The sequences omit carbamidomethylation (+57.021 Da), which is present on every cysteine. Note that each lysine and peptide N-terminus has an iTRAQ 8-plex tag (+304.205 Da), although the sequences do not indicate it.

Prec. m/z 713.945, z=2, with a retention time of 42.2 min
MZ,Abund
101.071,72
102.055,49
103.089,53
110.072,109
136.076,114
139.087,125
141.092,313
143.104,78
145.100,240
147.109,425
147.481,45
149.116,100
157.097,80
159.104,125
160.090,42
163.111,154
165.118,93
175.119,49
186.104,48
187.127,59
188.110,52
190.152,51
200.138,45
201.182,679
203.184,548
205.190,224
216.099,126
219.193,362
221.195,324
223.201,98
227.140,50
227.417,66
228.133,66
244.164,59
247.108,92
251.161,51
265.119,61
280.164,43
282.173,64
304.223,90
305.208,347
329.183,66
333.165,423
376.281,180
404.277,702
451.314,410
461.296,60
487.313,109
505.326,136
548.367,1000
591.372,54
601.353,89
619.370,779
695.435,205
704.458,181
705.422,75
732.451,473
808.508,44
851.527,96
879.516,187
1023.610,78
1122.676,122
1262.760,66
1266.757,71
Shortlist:
#1 VTNIFPK	confident
Modifications: only the fixed ones
Molecular formula: C53[13C]14H111N15[15N]2O16
Backbone bonds with an ion: 6 of 6
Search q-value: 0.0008
Precursor neutral mass: 1425.875 Da
Residues the ladder does not order: none
Peak identities: a(1) = 376.28, b(1) = 404.28, y(1) = 451.31, b(2)-H2O = 487.31, b(2) = 505.33, y(2) = 548.37, a(3) = 591.37, b(3)-H2O = 601.35, b(3) = 619.37, y(3) = 695.44, a(4) = 704.46, prec-NH3^2 = 705.42, b(4) = 732.45, y(4) = 808.51, a(5) = 851.53, b(5) = 879.52, y(6) = 1023.61

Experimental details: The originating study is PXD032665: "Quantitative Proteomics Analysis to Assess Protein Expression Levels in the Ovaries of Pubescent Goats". Sample: Capra hircus. Sample conditions: strain: Anhui white goat; material: ovary; itraq mix: prepubertal and pubertal ovaries. Digest: trypsin. Data acquired on Q Exactive HF.